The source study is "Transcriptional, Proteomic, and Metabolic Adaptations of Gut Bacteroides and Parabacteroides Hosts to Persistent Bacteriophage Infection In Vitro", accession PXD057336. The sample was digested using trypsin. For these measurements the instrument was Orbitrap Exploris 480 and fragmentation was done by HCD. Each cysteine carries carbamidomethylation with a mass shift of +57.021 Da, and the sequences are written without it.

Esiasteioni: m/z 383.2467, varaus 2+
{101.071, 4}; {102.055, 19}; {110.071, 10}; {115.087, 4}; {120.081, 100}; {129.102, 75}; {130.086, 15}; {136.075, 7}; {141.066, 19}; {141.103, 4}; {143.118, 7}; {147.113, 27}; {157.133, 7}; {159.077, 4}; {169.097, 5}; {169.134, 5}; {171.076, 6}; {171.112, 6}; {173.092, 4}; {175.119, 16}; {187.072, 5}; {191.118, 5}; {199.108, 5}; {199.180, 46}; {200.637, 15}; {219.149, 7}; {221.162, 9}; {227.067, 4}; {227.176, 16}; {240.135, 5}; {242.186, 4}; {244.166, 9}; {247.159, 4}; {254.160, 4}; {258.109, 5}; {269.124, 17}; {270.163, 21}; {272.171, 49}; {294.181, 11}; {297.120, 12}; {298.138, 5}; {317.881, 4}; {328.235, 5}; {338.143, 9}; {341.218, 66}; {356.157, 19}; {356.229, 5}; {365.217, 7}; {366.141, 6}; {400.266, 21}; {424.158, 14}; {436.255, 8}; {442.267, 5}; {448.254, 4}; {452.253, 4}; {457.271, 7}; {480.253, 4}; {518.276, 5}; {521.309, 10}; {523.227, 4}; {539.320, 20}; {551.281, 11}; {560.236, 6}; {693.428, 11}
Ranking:
1. ILPTPPK, 99%
Formula: C37H64N8O9 | Theoretical neutral mass: 764.4796 Da | Precursor mass error: -1.0 ppm | Bonds covered: 5 of 6 | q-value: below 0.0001 | Residues whose order the peaks leave open: none
Fragment annotation: 147.113 (y1 +K); 244.166 (y2 +P); 341.218 (y3 +P); 442.267 (y4 +T); 539.320 (y5 +P); 270.163 (y5++); 227.176 (b2 +IL); 129.102 (y1-H2O); 130.086 (y1-NH3); 521.309 (y5-H2O); 199.180 (a2)
Likely also present: IKNIEDAAFK [z=3] - 242.186 (b2); 294.181 (y2); 356.229 (b3); 365.217 (y3); 436.255 (y4); 551.281 (y5)